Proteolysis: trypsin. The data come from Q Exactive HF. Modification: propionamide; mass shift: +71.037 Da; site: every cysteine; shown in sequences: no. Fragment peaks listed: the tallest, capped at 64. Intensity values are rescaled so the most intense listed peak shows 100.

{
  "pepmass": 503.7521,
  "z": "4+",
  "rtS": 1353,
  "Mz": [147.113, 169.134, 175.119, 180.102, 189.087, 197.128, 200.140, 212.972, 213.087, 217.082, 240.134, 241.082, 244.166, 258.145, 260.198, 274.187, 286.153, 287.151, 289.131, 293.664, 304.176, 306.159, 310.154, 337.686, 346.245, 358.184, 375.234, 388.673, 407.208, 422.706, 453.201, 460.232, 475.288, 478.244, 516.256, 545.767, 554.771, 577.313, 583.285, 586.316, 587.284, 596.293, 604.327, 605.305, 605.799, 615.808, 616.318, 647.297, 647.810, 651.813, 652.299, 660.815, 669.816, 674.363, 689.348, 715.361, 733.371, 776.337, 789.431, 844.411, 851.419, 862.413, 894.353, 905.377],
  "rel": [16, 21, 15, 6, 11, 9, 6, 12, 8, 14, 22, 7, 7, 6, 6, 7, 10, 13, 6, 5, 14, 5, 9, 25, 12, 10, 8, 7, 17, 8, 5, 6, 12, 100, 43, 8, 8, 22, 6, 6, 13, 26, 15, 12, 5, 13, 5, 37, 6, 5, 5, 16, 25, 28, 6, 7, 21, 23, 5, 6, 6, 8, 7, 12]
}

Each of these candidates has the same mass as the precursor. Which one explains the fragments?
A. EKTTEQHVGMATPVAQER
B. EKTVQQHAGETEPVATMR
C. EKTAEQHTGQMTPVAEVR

EKTVQQHAGETEPVATMR, choice B. A count of matched b and y ions gives 4 for A, 15 for B and 4 for C.

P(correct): 99%
Peak identities: 478.244 y4+ | 674.363 y6+ | 596.293 b11-H2O++ | 337.686 y6++ | 669.816 b12++ | 577.313 y5+ | 240.134 b2-H2O+ | 169.134 PV-CO internal | 407.208 y3+ | 660.815 b12-H2O++ | 175.119 y1+ | 605.305 b11++ | 197.128 PV internal | 554.771 b10++ | 545.767 y10++ | 460.232 y4-H2O+ | 586.316 b5+ | 258.145 b2+ | 180.102 b3++ | 289.131 y2-NH3+ | 293.664 b5++ | 306.159 y2+
Probable co-eluting peptide: FRPDMEEEEAKK (3+, m/z 503.57): 147.113 y1+ | 304.176 b2+ | 346.245 y3+ | 475.288 y4+ | 516.256 b4+ | 604.327 y5+ | 647.297 b5+ | 733.371 y6+ | 776.337 b6+ | 862.413 y7+ | 905.377 b7+